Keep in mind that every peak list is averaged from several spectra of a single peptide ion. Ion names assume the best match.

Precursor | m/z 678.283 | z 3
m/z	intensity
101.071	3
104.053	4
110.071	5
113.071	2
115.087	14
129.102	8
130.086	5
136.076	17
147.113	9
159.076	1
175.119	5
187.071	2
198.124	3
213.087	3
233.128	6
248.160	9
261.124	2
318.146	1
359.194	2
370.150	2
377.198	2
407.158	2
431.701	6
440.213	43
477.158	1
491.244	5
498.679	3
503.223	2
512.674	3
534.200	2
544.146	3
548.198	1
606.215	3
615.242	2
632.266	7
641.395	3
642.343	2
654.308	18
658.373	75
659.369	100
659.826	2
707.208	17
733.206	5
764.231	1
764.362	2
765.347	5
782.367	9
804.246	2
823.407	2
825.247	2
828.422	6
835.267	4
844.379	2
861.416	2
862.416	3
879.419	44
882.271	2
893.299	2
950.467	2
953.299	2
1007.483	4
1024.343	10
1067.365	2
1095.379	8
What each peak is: 101.071 [Imm-Q], 104.053 [Imm-M], 110.071 [Imm-H], 129.102 [y1-H2O], 130.086 [y1-NH3], 136.076 [Imm-Y], 147.113 [y1], 248.160 [y2], 318.146 [internal-PYG], 359.194 [y3-H2O], 377.198 [y3], 407.158 [internal-YNE], 431.701 [y7-NH3^2], 440.213 [y7^2], 491.244 [y4], 503.223 [internal-PQYN], 632.266 [internal-PQYNE], 654.308 [y5], 764.362 [y6-H2O], 765.347 [y6-NH3], 782.367 [y6], 861.416 [y7-H2O], 879.419 [y7], 1007.483 [y9]
Possible peptides:
#1 YC[Carbamidomethyl]HMACPYGAPQYNETK	near certain, 99%
Modifications: carbamidomethylation on C2 | Formula: C88H125N23O27S3 | Theoretical neutral mass: 2031.8277 Da | Matched intensity: 40% | Cleavages seen: 8 of 16 | Protein match: Anaerobic dimethyl sulfoxide reductase chain B (dmsB, P18776) | Protein positions: 104-120

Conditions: Source species: Escherichia coli. Method used for fragmentation: HCD.